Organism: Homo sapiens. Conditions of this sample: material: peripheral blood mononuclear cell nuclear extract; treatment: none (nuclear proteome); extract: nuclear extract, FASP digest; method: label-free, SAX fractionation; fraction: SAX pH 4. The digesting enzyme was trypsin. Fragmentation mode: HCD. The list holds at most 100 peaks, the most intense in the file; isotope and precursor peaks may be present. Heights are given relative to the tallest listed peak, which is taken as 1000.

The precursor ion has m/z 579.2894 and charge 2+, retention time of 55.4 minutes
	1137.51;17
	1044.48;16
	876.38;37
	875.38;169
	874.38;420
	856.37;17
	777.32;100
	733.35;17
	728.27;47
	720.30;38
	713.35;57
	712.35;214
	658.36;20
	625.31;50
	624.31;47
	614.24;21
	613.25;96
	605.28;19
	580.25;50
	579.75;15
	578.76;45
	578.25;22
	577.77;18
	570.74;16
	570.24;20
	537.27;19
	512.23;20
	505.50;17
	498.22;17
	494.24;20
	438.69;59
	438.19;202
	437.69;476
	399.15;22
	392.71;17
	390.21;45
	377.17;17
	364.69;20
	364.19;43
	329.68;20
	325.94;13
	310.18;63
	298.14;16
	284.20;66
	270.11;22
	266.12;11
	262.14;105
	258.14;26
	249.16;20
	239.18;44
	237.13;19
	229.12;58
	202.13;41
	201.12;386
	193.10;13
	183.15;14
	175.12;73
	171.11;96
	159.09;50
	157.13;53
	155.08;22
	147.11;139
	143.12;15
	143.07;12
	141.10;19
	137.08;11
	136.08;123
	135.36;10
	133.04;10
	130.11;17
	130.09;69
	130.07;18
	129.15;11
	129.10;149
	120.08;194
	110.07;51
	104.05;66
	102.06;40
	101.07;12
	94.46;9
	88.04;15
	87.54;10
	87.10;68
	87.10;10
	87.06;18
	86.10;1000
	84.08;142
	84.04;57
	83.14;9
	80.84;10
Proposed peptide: LGLPGDEVDN[Deamidated]K
Reliability: near certain
Mods: deamidation on N10; Elemental formula: C49H80N12O20; Theoretical neutral mass: 1156.5612 Da; Precursor mass error: +2.6 ppm; From protein: DNA-dependent protein kinase catalytic subunit (PRKDC, P78527); Order taken from the database: G5-D6, E7-V8
Labelled peaks: imm. E-18 at 84.04, imm. K-17 at 84.08, imm. L/I at 86.10, imm. L/I isotope at 87.10, imm. D at 88.04, imm. E at 102.06, y1-18 at 129.10, y1-17 at 130.09, a2 at 143.12, y1 at 147.11, internal PG at 155.08, b2 at 171.11, internal EV-28 at 201.12, internal EV-28 isotope at 202.13, internal EV at 229.12, y2 at 262.14, internal PGD at 270.11, b3 at 284.20, y3 at 377.17, internal PGDE at 399.15, y8^2+ at 437.69, y8^2+ isotope at 438.19, y8^2+ 2nd isotope at 438.69, y9^2+ at 494.24, internal PGDEV at 498.22, y5 at 605.28, internal PGDEVD at 613.25, y7 at 777.32, y8-18 at 856.37, y8 at 874.38, y8 isotope at 875.38, y8 2nd isotope at 876.38, y10 at 1044.48